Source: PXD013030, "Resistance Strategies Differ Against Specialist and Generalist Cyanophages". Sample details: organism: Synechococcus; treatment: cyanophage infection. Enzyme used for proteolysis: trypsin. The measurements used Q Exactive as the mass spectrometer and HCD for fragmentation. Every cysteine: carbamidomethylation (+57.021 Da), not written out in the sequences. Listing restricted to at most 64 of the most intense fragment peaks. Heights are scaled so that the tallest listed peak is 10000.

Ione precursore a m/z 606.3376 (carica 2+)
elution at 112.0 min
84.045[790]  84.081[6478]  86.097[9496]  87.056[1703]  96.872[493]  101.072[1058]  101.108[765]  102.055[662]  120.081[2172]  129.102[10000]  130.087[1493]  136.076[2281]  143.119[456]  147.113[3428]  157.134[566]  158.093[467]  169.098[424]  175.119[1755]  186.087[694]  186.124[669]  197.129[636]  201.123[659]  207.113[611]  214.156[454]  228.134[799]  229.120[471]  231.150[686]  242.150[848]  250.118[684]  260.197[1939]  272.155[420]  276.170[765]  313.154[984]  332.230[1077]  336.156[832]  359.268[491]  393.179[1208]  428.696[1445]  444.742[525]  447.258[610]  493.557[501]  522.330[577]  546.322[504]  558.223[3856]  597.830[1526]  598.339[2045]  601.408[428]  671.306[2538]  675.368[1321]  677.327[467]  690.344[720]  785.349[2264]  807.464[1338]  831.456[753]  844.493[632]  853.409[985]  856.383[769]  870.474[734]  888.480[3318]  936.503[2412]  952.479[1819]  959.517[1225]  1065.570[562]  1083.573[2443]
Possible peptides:
- KFEGEVYVLK [confident, 99%]
Monoisotopic mass: 1210.6598 Da
Share of listed intensity explained: 56%
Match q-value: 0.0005
Neutral mass: 1210.661 Da
Specificity: one end was not made by the enzyme
Peaks accounted for: imm(E-H2O) (84.05), imm(K-NH3) (84.08), imm(L/I) (86.10), a1 (101.11), imm(E) (102.06), imm(F) (120.08), y1-H2O (129.10), y1-NH3 (130.09), imm(Y) (136.08), y1 (147.11), y2 (260.20), b2 (276.17), y3 (359.27), y4 (522.33), precursor-NH3++ (597.83), b6 (690.34), y7 (807.46), b7 (853.41), y8 (936.50), b8 (952.48), b9 (1065.57), y9 (1083.57)